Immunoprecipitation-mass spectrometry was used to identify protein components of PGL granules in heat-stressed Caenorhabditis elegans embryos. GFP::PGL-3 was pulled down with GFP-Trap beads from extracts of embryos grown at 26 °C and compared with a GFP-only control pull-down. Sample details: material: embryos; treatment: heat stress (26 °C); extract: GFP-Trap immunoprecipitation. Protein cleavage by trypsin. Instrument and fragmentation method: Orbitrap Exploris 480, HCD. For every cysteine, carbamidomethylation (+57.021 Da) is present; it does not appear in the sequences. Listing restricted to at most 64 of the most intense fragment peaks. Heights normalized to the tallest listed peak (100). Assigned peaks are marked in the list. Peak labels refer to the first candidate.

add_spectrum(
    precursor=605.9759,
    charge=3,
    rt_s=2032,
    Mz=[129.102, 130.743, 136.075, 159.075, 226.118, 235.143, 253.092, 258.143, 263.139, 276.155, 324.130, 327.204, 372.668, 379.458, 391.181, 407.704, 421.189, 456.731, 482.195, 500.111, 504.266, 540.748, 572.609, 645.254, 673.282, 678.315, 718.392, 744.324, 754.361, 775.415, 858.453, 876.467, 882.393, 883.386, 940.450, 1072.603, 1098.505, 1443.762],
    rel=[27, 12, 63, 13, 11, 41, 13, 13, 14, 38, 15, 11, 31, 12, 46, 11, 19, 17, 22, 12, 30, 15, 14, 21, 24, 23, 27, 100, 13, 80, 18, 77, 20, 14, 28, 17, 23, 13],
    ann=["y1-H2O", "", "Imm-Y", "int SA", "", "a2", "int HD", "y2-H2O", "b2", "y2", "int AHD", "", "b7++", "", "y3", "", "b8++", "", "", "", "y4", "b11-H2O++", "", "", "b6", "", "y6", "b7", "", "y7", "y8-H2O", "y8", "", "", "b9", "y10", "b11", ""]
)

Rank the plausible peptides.
VYSAHDAPVTGLTIDEK
Confidence in the match: 0.99